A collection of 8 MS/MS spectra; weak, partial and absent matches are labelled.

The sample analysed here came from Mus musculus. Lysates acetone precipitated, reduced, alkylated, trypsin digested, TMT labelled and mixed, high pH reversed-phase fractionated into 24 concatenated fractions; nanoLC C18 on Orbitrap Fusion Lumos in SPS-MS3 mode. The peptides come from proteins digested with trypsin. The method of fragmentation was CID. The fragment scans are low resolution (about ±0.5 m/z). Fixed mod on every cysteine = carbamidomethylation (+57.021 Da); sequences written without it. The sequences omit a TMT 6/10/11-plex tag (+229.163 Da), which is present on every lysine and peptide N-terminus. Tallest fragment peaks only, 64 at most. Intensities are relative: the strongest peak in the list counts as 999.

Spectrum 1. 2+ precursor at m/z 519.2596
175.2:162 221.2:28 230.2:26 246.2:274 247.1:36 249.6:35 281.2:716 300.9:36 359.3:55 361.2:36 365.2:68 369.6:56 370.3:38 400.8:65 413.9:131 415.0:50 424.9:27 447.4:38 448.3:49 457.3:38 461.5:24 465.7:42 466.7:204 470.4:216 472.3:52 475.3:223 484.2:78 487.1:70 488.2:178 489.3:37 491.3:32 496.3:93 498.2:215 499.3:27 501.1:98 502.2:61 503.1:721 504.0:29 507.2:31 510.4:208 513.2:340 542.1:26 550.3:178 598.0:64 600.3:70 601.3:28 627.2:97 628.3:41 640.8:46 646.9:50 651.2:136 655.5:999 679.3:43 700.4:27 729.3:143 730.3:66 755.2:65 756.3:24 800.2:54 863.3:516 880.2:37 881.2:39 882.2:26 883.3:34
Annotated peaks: no ion series assigned
Candidate peptides: unassigned

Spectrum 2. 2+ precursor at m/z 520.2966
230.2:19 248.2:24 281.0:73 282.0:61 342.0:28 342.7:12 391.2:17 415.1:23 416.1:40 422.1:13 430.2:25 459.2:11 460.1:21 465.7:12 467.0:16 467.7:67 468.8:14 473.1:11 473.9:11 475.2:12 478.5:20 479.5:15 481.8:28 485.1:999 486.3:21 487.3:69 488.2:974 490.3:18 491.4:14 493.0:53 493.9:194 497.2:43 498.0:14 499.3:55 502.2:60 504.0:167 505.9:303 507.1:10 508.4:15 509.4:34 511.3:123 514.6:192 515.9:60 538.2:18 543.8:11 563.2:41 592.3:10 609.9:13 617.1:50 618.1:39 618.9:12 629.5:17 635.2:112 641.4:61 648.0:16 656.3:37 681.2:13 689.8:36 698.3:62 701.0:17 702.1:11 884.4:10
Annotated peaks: no ion series assigned
Candidate peptides: unidentified

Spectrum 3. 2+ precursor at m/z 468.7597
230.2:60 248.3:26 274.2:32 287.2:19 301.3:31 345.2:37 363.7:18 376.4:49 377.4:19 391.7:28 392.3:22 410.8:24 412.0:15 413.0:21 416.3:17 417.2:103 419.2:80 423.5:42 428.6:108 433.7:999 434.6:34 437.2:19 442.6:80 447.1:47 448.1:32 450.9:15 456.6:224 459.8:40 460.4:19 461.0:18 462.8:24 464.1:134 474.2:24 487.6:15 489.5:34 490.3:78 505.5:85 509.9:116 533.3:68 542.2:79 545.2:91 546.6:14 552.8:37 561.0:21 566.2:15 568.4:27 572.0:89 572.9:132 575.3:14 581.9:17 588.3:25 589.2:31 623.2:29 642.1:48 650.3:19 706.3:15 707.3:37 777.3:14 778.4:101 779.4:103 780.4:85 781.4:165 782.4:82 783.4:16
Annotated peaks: no ion series assigned
Candidate peptides: none found

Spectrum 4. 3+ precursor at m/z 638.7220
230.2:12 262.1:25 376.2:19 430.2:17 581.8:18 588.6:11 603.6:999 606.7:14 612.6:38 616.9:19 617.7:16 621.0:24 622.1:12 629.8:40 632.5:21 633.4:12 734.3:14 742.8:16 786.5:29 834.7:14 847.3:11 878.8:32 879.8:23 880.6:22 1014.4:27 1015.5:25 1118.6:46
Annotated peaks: no ion series assigned
Candidate peptides: not identified

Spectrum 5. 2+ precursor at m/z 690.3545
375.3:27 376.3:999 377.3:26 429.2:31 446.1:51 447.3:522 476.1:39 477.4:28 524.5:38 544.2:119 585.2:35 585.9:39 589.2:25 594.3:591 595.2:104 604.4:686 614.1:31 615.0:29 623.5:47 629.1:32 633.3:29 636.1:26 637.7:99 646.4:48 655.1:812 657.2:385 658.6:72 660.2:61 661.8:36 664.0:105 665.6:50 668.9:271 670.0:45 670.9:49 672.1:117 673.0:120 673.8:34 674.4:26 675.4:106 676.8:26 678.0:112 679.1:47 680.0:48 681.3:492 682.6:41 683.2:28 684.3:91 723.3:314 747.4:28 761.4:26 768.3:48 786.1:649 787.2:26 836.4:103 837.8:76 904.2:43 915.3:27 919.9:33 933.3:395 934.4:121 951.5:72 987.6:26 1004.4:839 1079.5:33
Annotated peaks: no ion series assigned
Candidate peptides: no confident match

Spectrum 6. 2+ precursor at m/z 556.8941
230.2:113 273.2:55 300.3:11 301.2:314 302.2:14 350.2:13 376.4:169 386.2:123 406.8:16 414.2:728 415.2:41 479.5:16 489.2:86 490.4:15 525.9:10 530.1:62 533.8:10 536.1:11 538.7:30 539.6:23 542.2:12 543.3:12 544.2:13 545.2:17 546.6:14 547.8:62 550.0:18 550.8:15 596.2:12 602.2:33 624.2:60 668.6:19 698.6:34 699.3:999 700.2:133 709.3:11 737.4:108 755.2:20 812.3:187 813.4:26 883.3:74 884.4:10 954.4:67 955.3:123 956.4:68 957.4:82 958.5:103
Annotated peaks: no ion series assigned
Candidate peptides: not identified

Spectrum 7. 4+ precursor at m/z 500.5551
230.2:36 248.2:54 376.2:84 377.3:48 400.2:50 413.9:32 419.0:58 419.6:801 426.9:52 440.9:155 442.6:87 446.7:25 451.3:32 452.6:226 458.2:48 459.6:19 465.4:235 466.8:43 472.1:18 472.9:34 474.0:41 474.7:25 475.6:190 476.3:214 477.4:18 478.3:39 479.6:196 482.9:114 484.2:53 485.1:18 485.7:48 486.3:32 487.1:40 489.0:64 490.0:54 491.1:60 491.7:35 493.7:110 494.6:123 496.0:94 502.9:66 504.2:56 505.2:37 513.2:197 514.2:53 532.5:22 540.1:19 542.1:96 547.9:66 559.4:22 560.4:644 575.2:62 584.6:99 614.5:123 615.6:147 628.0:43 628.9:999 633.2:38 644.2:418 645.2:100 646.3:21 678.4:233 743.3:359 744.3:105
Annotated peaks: no ion series assigned
Candidate peptides: no reliable match

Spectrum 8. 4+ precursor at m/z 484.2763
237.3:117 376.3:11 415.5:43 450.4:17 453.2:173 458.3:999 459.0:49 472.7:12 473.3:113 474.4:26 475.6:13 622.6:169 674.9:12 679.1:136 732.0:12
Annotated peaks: no ion series assigned
Candidate peptides: no peptide assigned